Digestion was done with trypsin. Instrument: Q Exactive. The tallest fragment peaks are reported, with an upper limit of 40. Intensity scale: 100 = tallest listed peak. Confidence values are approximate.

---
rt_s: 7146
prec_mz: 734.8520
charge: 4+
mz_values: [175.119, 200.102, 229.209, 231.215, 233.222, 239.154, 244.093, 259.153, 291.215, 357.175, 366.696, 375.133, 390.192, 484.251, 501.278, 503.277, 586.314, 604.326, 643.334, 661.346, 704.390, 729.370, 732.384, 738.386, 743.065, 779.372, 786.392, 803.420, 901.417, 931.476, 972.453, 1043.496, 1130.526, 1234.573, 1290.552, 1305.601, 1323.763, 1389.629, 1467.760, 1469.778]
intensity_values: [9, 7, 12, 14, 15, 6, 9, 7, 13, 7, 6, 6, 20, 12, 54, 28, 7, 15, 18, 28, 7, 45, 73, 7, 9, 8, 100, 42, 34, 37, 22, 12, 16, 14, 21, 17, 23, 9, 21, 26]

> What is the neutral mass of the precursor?
Computed: 2935.379 Da. Method: (m/z − 1.00728) × 4.

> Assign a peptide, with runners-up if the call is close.
(+144.10)-NMITGAAQM(+15.99)DGAILVC(+57.02)SAADGPMPQTR
Confidence: 99%

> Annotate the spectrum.
175.119  y1
200.102  int. AQ
244.093  int. DGA
259.153  b1
357.175  int. DGAI
390.192  b2
484.251  y4-NH3
501.278  y4
503.277  b3
586.314  b4-H2O
604.326  b4
643.334  b5-H2O
661.346  b5
704.390  a6
729.370  y6
732.384  b6
786.392  y7
803.420  b7
901.417  y8
931.476  b8
972.453  y9
1043.496  y10
1130.526  y11
1290.552  y12
1389.629  y13

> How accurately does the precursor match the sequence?
With a calculated m/z of 734.8518, the error comes to +0.2 ppm.

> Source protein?
Elongation factor Tu (tuf, P48864), residues 91 to 117 (not unique: other genes encoding it, 1).

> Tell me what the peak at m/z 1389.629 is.
The signal at m/z 1389.629 corresponds to y13, namely the last 13 residues (VCSAADGPMPQTR), charge 1+.

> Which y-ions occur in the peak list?
y1, y4, y6, y7, y8, y9, y10, y11, y12 and y13.